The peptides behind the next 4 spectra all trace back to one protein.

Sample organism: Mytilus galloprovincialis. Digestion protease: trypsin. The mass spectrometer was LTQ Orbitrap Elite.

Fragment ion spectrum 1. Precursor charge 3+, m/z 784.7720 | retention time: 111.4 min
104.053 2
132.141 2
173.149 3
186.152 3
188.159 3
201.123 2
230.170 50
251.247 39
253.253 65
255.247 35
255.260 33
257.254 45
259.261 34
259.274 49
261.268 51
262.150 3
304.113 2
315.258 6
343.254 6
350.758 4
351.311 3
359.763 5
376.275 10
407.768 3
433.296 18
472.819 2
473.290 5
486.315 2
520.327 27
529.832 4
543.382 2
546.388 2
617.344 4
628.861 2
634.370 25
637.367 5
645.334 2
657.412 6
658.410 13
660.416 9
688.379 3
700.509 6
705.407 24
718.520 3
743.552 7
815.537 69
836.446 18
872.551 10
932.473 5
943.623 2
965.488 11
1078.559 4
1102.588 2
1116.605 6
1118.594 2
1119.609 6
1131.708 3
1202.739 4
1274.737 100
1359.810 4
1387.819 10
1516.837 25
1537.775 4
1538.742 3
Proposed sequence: (+229.16)-IK(+229.16)N(+0.98)GVSTDIEMANSGK(+229.16)
Reliability: almost certain
Could also be: n/a
Ions assigned: 104.053 is M immonium, 230.170 is cleaved tag, 304.113 is internal STD, 315.258 is a1, 343.254 is b1, 350.758 is b2^2, 376.275 is y1, 433.296 is y2, 473.290 is internal K(+229.16)N(+0.98), 486.315 is b5^2, 520.327 is y3, 529.832 is b6^2, 617.344 is y4-NH3, 628.861 is b8-H2O^2, 634.370 is y4, 688.379 is y5-NH3, 700.509 is b2, 705.407 is y5, 815.537 is b3, 836.446 is y6, 872.551 is b4, 965.488 is y7, 1274.737 is b8, 1387.819 is b9, 1537.775 is y13

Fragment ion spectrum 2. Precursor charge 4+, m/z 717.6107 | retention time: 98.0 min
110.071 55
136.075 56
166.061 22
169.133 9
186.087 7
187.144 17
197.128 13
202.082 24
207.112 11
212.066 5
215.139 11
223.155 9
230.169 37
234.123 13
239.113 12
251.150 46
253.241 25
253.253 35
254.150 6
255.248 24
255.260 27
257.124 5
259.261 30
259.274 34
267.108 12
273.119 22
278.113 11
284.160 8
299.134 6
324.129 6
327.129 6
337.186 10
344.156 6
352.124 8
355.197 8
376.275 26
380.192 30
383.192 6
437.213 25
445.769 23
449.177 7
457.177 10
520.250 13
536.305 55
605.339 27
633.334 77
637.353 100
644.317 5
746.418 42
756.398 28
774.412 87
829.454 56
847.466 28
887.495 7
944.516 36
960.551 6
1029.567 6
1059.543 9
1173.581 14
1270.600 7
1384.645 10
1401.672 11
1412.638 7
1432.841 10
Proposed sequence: IHEGPVLTISNAAYNNNDGLHTC(+57.02)K(+229.16)
Reliability: almost certain
Could also be: n/a
Ions assigned: 110.071 is H immonium, 136.075 is Y immonium, 169.133 is internal PV-CO, 186.087 is internal NA, 187.144 is internal LT-CO, 197.128 is internal PV, 202.082 is internal SN, 215.139 is internal LT, 223.155 is a2, 230.169 is cleaved tag, 239.113 is internal HT, 251.150 is b2, 254.150 is internal GPV, 257.124 is internal NAA, 267.108 is internal HE, 273.119 is internal SNA, 278.113 is internal YN, 324.129 is internal HEG, 344.156 is internal SNAA, 376.275 is y1, 380.192 is b3, 383.192 is internal EGPV, 437.213 is b4, 536.305 is y2, 605.339 is a6, 633.334 is b6, 637.353 is y3, 644.317 is y9^2, 746.418 is b7, 756.398 is y4-H2O, 774.412 is y4, 829.454 is b8-H2O, 847.466 is b8, 887.495 is y5, 944.516 is y6, 960.551 is b9, 1029.567 is b10-H2O, 1059.543 is y7, 1173.581 is y8, 1270.600 is y9-NH3, 1384.645 is y10-NH3, 1401.672 is y10

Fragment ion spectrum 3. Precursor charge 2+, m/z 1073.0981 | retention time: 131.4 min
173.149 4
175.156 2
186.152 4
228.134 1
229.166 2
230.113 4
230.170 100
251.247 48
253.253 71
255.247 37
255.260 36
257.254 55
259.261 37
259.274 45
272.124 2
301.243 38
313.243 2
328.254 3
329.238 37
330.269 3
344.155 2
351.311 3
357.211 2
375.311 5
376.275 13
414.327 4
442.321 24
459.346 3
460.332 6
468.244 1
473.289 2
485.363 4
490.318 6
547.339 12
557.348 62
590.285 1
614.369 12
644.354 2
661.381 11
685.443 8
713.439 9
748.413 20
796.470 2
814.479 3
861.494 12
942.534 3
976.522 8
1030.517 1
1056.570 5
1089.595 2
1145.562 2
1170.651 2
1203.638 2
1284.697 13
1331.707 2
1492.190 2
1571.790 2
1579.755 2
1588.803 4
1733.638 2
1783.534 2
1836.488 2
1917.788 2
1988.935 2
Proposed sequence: (+229.16)-VLN(+0.98)GVTQNLDISNGNK(+229.16)
Reliability: almost certain
Could also be: n/a
Ions assigned: 230.170 is cleaved tag, 272.124 is internal N(+0.98)GV, 301.243 is a1, 329.238 is b1, 344.155 is internal TQN, 376.275 is y1, 414.327 is a2, 442.321 is b2, 473.289 is y2-NH3, 490.318 is y2, 547.339 is y3, 557.348 is b3, 614.369 is b4, 644.354 is y4-NH3, 661.381 is y4, 685.443 is a5, 713.439 is b5, 748.413 is y5, 796.470 is b6-H2O, 814.479 is b6, 861.494 is y6, 942.534 is b7, 976.522 is y7, 1203.638 is y9, 1284.697 is b10, 1331.707 is y10

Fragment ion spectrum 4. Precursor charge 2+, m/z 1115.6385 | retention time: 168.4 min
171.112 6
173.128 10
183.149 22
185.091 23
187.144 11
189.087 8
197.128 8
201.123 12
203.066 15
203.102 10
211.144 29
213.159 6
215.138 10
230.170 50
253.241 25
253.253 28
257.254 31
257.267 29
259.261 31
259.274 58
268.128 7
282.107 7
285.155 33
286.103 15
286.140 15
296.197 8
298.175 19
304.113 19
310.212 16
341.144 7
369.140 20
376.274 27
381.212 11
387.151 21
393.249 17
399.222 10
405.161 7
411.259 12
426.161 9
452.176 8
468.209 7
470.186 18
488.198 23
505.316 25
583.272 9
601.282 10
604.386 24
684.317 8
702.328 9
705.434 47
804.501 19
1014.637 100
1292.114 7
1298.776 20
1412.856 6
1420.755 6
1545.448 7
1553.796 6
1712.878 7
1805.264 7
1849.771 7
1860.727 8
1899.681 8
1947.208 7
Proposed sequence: SDTTTLTVIGNIPIVTVEK(+229.16)
Reliability: almost certain
Could also be: n/a
Ions assigned: 203.066 is b2, 230.170 is cleaved tag, 285.155 is internal IGN, 286.103 is b3-H2O, 304.113 is b3, 310.212 is internal PIV, 376.274 is y1, 387.151 is b4-H2O, 405.161 is b4, 411.259 is internal PIVT, 488.198 is b5-H2O, 505.316 is y2, 601.282 is b6-H2O, 604.386 is y3, 702.328 is b7-H2O, 705.434 is y4, 804.501 is y5, 1014.637 is y7, 1298.776 is y10

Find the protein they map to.
Hemicentin (MGAL_10B047027, A0A8B6FU41).